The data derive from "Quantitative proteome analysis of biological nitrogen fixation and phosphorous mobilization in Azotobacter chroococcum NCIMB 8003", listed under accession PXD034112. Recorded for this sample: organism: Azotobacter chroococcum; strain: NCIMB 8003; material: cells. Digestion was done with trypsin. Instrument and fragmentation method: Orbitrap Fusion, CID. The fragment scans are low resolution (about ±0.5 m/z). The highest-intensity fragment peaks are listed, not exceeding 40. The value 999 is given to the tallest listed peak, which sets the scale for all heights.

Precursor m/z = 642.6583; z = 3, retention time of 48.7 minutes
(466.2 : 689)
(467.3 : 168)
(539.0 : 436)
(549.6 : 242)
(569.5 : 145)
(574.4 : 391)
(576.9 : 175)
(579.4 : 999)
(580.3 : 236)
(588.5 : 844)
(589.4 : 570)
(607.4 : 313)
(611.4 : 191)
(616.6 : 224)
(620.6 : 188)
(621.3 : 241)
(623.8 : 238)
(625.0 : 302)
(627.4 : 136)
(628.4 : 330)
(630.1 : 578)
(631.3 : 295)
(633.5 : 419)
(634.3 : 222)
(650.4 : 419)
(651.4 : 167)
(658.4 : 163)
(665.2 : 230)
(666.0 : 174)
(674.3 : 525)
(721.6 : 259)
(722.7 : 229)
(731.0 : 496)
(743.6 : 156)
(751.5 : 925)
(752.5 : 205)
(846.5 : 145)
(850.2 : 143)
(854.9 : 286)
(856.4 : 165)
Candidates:
1. AFGRTPTDDDVTAIYQR, probability 0.99
Molecular formula: C83H128N24O29 | Calculated monoisotopic mass: 1924.9279 Da | Explained intensity: 47% | Bonds covered: 6 of 16 | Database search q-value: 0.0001 | Neutral mass: 1924.953 Da | Order not shown by the fragments: A1-D8, Y15-R17
Peak assignments:
579.4 → y4
751.5 → y6
588.5 → b11^2
466.2 → y3
674.3 → b13^2
731.0 → b14^2
539.0 → b10^2
650.4 → y5
580.3 → y4 isotope
752.5 → y6 isotope
467.3 → y3 isotope
651.4 → y5 isotope
846.5 → b8